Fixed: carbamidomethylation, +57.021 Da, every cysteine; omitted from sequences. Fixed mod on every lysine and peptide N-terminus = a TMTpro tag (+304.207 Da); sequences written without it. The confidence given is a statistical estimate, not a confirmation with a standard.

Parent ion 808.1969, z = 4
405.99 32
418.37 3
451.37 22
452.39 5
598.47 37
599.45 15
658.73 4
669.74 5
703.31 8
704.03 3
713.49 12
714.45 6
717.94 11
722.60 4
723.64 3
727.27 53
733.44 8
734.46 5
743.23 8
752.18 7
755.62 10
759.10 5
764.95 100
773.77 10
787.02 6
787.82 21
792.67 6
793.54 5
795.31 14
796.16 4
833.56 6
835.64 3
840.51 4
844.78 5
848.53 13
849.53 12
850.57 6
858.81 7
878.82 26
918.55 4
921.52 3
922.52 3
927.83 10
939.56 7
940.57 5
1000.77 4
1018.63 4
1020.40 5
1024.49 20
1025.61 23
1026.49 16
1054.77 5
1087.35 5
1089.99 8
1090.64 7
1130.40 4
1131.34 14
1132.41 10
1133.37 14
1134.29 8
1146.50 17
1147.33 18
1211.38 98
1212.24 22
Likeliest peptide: IAEDDGKPRPAFSNALEPDFK (confident)
Monoisotopic mass: 3228.7601 Da | Precursor error: -0.5 ppm | Explained intensity: 26% | Bonds covered: 12 of 20 | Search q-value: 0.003 | Protein match: Dystroglycan 1 (DAG1, Q14118) | Neutral mass: 3228.758 Da | Residues whose order the peaks leave open: A2-D4, G6-P8, R9-P10, A11-N14
Peak annotations:
405.99 32 y(4)++
418.37 3 b(1)+
451.37 22 y(1)+
452.39 5 y(1)+ M+1
598.47 37 y(2)+
599.45 15 y(2)+ M+1
658.73 4 ?
669.74 5 ?
703.31 8 b(14)+++
704.03 3 ?
713.49 12 y(3)+
714.45 6 y(3)+ M+1
717.94 11 b(8)++
722.60 4 ?
723.64 3 ?
727.27 53 ?
733.44 8 b(4)+
734.46 5 b(4)+ M+1
743.23 8 ?
752.18 7 ?
755.62 10 ?
759.10 5 ?
764.95 100 ?
773.77 10 ?
787.02 6 ?
787.82 21 ?
792.67 6 ?
793.54 5 ?
795.31 14 ?
796.16 4 ?
833.56 6 ?
835.64 3 ?
840.51 4 ?
844.78 5 b(10)++
848.53 13 b(5)+
849.53 12 ?
850.57 6 ?
858.81 7 ?
878.82 26 ?
918.55 4 ?
921.52 3 ?
922.52 3 y(5)-NH3+
927.83 10 ?
939.56 7 y(5)+
940.57 5 y(5)+ M+1
1000.77 4 ?
1018.63 4 ?
1020.40 5 ?
1024.49 20 ?
1025.61 23 ?
1026.49 16 ?
1054.77 5 ?
1087.35 5 ?
1089.99 8 b(15)++
1090.64 7 ?
1130.40 4 ?
1131.34 14 ?
1132.41 10 ?
1133.37 14 ?
1134.29 8 ?
1146.50 17 b(16)++
1147.33 18 ?
1211.38 98 ?
1212.24 22 ?

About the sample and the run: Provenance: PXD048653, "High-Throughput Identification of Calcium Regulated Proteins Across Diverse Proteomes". Organism(s): Homo sapiens. The sample: strain: HEK293T; material: cell lysate, soluble fraction after heating; treatment: thermal gradient 42-62 °C (PISA); fraction: 3. The peptides result from digestion with trypsin. The instrument was Orbitrap Eclipse, and the fragmentation method was CID. MS2 resolution: low (0.5 m/z tolerance).